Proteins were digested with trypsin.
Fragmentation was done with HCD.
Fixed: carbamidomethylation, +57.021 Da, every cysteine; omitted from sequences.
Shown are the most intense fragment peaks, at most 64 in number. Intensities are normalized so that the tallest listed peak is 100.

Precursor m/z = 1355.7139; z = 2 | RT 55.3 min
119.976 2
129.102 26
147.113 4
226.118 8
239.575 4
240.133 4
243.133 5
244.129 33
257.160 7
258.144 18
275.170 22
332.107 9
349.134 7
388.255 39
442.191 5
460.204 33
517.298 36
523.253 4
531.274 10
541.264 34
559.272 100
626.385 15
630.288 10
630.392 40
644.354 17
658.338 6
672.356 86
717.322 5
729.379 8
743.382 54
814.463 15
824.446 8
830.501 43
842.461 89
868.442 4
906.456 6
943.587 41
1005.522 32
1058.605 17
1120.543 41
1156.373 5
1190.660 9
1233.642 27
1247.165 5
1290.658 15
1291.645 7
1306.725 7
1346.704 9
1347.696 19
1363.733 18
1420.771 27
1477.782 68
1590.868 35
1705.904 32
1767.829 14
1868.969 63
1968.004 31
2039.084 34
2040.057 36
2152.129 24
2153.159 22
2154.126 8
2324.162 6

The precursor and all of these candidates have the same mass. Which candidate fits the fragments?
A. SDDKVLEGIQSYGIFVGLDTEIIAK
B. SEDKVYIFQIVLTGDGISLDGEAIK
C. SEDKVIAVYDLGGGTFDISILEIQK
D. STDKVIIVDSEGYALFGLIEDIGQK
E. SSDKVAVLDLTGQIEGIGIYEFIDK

C, peptide SEDKVIAVYDLGGGTFDISILEIQK.

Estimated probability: 99%
Fragment annotation: 559.272 = b5, 842.461 = b8, 672.356 = b6, 1477.782 = y14, 1868.969 = y17, 743.382 = b7, 830.501 = y7, 1120.543 = b10, 943.587 = y8, 630.392 = y5, 388.255 = y3, 517.298 = y4, 1590.868 = y15, 2039.084 = y19, 541.264 = b5-18, 460.204 = b4, 244.129 = int. DK, 1005.522 = b9, 1705.904 = y16, 1968.004 = y18, 1233.642 = b11, 1420.771 = y13, 129.102 = y1-18, 2152.129 = y20, 275.170 = y2, 1347.696 = b13, 258.144 = y2-17, 1363.733 = y12, 1058.605 = y9, 1290.658 = b12, 814.463 = a8, 1767.829 = b17, 531.274 = a5, 332.107 = b3, 1346.704 = precursor-18^2+, 824.446 = b8-18, 1306.725 = y11, 257.160 = y2-18, 243.133 = int. LE, 442.191 = b4-18, 147.113 = y1